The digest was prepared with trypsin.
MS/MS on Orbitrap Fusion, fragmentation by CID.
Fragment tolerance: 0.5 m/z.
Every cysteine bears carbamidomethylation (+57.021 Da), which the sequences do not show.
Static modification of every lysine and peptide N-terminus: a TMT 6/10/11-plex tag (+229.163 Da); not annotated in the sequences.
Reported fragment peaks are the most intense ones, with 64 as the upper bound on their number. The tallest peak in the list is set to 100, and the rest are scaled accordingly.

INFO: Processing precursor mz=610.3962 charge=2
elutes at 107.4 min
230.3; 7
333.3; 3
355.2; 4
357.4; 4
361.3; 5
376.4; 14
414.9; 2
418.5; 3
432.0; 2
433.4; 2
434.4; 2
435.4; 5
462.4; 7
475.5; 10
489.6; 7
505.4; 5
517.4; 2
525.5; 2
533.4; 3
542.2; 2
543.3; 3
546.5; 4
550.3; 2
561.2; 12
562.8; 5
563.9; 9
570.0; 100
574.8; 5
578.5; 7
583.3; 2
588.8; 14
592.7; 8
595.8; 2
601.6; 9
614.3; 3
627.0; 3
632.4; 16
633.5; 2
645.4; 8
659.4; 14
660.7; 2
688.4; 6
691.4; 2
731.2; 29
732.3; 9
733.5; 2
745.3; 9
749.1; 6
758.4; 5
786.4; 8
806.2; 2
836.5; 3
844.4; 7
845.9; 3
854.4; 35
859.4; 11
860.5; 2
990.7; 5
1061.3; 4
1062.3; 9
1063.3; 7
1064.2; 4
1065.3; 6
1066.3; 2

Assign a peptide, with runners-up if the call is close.
MTVAIVK - 0.99

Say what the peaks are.
  333.3 a1
  361.3 b1
  376.4 y1
  462.4 b2
  475.5 y2
  533.4 a3
  543.3 b3-H2O
  561.2 b3
  601.6 p-H2O++
  614.3 b4-H2O
  632.4 b4
  633.5 b4 isotope
  659.4 y4
  745.3 b5
  758.4 y5
  844.4 b6
  859.4 y6
  860.5 y6 isotope

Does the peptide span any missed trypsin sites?
None.

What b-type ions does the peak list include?
b1, b2, b3, b4, b5 and b6.